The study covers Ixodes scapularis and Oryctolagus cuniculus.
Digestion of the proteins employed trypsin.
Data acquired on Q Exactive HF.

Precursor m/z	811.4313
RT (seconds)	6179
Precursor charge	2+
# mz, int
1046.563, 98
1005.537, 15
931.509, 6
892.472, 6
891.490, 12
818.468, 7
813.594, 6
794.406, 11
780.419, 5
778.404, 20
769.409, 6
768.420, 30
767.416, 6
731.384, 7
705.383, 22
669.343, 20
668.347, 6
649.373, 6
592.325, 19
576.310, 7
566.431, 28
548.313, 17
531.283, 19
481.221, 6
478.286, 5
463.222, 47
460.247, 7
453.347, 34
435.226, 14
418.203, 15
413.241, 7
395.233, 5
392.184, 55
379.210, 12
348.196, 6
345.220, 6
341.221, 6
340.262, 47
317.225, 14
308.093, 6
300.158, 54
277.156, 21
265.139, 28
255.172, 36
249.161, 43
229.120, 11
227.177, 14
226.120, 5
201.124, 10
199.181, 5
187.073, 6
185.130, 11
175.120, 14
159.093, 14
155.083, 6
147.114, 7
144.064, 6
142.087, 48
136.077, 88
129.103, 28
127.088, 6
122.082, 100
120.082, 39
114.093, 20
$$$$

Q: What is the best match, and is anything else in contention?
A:
1. YLDALPMIGTEASLK (confidence 99%)

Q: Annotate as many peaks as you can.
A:
mz,ion
147.114,y1
705.383,y7
818.468,y8
1046.563,y10
277.156,b2
392.184,b3
463.222,b4
576.310,b5
129.103,y1-H2O
249.161,a2
435.226,a4
548.313,a5
300.158,int(LDA)
413.241,int(LDAL)
136.077,imm Y

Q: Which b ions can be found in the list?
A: b2, b3, b4 and b5.

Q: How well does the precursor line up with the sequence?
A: A theoretical m/z of 811.4289 puts the error at +2.9 ppm.